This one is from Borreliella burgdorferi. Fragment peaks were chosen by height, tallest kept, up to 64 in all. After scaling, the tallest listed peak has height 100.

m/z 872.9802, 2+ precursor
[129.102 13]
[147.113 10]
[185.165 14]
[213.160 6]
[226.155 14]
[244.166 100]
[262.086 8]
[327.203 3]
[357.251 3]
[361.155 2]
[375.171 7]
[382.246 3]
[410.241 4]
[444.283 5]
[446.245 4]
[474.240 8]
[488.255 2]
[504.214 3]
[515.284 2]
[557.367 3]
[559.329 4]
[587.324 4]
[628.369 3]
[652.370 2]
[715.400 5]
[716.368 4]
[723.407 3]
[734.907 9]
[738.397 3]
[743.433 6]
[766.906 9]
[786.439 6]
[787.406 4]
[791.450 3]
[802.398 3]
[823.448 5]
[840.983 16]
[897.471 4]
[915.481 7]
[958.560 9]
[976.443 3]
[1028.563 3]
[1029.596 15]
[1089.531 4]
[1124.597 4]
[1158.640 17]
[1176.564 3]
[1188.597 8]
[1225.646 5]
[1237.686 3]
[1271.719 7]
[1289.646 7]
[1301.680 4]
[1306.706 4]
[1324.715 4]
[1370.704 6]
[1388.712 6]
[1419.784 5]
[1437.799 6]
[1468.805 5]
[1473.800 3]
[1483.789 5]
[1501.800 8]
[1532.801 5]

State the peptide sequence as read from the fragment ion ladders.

The precursor at m/z 872.9802 with charge 2+ has a neutral mass of 1743.946 Da.

y series read C-terminus first; origin at water plus a proton (19.018):
y1 147.113: +128.095 = K
y2 244.166: +97.053 = P
y3 357.251: +113.085 = L/I
y4 444.283: +87.032 = S
y5 557.367: +113.084 = L/I
y? 743.433: +186.066 = a gap consistent with W, or A + D, or E + G
y? 958.560: +215.127 = a gap consistent with K + S
y? 1029.596: +71.036 = A
y? 1158.640: +129.044 = E
y? 1271.719: +113.079 = L/I
y? 1532.801: +261.082 = a gap consistent with C(+57.02) + T, or M(+15.99) + N
MH+ - last y ion: 212.15 = a gap consistent with L/I + V

b ladder as read from the N-terminus, with a proton (1.007) as the base:
b2 213.160: +212.153 = a gap consistent with L/I + V
b? 327.203: +114.043 = maybe N, or G + G
b? 474.240: +147.037 = M(+15.99)
b? 587.324: +113.084 = L/I
b? 716.368: +129.044 = E
b? 787.406: +71.038 = A
b? 1188.597: +401.191 = a gap that this step does not resolve
b? 1301.680: +113.083 = L/I
b? 1388.712: +87.032 = S
b? 1501.800: +113.088 = L/I
What remains between the final b ion and the whole peptide (MH+, less water)? 225.14 = a gap consistent with K + P

Result: [212.153 Da][114.043 Da]M(ox)LEA[215.127 Da][186.066 Da]LSLPK, incomplete where a mass is shown. Mass does not tell L from I, so L stands for either.

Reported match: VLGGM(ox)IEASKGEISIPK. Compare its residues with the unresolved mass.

The gap of 212.153 is VL, calculated 212.152.
The gap of 114.043 is GG, calculated 114.043.
The gap of 215.127 is SK, calculated 215.127.
The gap of 186.066 is GE, calculated 186.064.
Whole peptide: calculated 1743.944 Da, measured 1743.946.

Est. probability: 0.99
Matched peaks: 147.113 [y1] | 244.166 [y2] | 357.251 [y3] | 444.283 [y4] | 557.367 [y5] | 743.433 [y7] | 958.560 [y9] | 1029.596 [y10] | 1158.640 [y11] | 1271.719 [y12] | 738.397 [y14^2] | 1532.801 [y15] | 766.906 [y15^2] | 823.448 [y16^2] | 213.160 [b2] | 327.203 [b4] | 474.240 [b5] | 587.324 [b6] | 716.368 [b7] | 787.406 [b8] | 1188.597 [b12] | 1301.680 [b13] | 1388.712 [b14] | 1501.800 [b15] | 129.102 [y1-H2O] | 226.155 [y2-H2O] | 1468.805 [y15-CH4SO] | 734.907 [y15-CH4SO^2] | 791.450 [y16-CH4SO^2] | 410.241 [b5-CH4SO] | 652.370 [b7-CH4SO] | 723.407 [b8-CH4SO] | 1124.597 [b12-CH4SO] | 1237.686 [b13-CH4SO] | 1324.715 [b14-CH4SO] | 1370.704 [b14-H2O] | 1437.799 [b15-CH4SO] | 1483.789 [b15-H2O] | 185.165 [a2] | 446.245 [a5] | 559.329 [a6] | 1473.800 [a15] | 840.983 [precursor-CH4SO^2] | 262.086 [internal GGM(ox)] | 375.171 [internal LGGM(ox)]